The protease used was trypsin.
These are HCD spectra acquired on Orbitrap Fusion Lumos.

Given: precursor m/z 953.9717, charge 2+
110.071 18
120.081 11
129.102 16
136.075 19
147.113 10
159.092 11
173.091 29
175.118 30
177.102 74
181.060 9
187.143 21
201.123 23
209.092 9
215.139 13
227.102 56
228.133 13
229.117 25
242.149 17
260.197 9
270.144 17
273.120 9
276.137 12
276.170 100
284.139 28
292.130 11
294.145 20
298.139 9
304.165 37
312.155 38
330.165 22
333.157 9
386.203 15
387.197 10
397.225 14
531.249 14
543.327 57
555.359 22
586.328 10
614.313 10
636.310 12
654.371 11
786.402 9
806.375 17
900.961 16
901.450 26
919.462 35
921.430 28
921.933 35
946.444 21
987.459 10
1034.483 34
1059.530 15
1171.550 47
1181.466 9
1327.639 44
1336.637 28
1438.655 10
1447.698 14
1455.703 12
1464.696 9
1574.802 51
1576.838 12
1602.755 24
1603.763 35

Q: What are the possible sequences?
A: EVTIQYNLC[+57.0215]NEPWIK
Chance of being right: 99%

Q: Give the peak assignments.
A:
147.113 → y1
260.197 → y2
543.327 → y4
786.402 → y6
946.444 → y7
1059.530 → y8
1336.637 → y10
1464.696 → y11
229.117 → b2
330.165 → b3
129.102 → y1-H2O
312.155 → b3-H2O
201.123 → a2
397.225 → int PWI
136.075 → Imm-Y
159.092 → Imm-W

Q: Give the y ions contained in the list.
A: y1, y2, y4, y6, y7, y8, y10 and y11.

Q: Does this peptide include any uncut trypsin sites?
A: It has none.

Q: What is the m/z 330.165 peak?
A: The peak at m/z 330.165 belongs to b3, i.e. the first 3 residues (EVT), charge 1+.